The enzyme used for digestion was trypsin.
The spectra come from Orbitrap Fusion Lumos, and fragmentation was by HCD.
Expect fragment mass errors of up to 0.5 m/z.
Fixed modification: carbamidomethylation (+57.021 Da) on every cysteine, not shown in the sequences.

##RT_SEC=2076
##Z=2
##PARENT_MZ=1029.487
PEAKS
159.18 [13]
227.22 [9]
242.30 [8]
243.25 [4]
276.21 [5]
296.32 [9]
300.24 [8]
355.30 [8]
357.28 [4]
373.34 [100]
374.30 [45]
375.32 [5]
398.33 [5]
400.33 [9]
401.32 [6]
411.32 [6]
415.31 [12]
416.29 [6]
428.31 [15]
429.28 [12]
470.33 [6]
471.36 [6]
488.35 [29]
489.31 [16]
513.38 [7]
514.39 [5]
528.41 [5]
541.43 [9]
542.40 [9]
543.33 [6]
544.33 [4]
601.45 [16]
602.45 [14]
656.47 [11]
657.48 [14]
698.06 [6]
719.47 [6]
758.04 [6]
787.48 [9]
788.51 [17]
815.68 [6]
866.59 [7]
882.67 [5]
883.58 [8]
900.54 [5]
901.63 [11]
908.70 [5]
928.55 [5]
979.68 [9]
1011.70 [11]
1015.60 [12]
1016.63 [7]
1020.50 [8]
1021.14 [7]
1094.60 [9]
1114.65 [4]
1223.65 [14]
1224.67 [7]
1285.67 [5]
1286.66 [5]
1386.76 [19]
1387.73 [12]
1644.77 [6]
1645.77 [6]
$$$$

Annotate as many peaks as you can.
719.47 → y(6)
866.59 → y(7) +F
979.68 → y(8) +L
1094.60 → y(9) +D
1223.65 → y(10) +E
1386.76 → y(11) +Y
758.04 → y(12)++ +K
815.68 → y(13)++ +D
908.70 → y(15)++ +AD
357.28 → y(3)-H2O
296.32 → b(3)-H2O
411.32 → b(4)-H2O
1020.50 → parent-H2O++
1224.67 → y(10) 13C
1387.73 → y(11) 13C

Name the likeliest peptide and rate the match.
#1 ELADDKYEDLFSQESIR (near certain)

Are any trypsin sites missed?
1; cleavage was missed after K6.

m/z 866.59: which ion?
m/z 866.59 corresponds to y(7), i.e. the last 7 residues (FSQESIR), charge 1+.

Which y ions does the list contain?
y6, y7, y8, y9, y10, y11, y12, y13 and y15.